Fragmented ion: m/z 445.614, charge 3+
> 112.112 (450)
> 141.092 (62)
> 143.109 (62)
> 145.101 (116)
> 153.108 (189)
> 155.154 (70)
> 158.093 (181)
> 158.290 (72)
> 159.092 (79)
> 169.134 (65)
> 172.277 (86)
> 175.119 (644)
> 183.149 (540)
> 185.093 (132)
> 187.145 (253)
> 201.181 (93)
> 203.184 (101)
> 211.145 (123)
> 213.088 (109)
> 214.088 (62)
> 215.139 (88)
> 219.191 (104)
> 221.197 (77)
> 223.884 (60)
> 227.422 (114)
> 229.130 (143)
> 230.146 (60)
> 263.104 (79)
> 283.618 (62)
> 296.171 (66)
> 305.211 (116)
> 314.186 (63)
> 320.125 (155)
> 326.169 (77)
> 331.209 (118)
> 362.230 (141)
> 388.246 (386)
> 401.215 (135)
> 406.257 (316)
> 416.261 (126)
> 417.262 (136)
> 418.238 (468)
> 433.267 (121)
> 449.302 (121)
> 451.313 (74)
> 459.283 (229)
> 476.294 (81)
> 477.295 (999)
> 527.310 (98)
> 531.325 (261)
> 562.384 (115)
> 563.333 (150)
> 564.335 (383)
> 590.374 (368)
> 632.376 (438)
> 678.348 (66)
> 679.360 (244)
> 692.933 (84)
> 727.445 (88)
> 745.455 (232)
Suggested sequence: (+304.21)-TAILTISGVR - very high
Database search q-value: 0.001 | Neutral mass: 1333.820 Da
Annotated peaks: 477.295 b2; 175.119 y1; 418.238 y4; 632.376 y6; 590.374 b3; 406.257 b1; 531.325 y5; 187.145 internal-LT-CO; 745.455 y7; 459.283 b2-H2O; 158.093 y1-NH3; 401.215 y4-NH3; 449.302 a2; 331.209 y3; 305.211 intact tag; 562.384 a3; 727.445 y7-H2O; 215.139 internal-LT; 314.186 y3-NH3

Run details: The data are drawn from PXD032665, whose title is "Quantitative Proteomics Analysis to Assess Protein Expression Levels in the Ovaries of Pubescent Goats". The sample was obtained from Capra hircus. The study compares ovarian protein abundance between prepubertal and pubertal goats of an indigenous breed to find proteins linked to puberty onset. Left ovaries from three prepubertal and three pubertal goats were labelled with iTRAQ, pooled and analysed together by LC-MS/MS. Sample conditions: strain: Anhui white goat; material: ovary; itraq mix: prepubertal and pubertal ovaries. enzyme=trypsin. Instrument for these spectra: Q Exactive HF.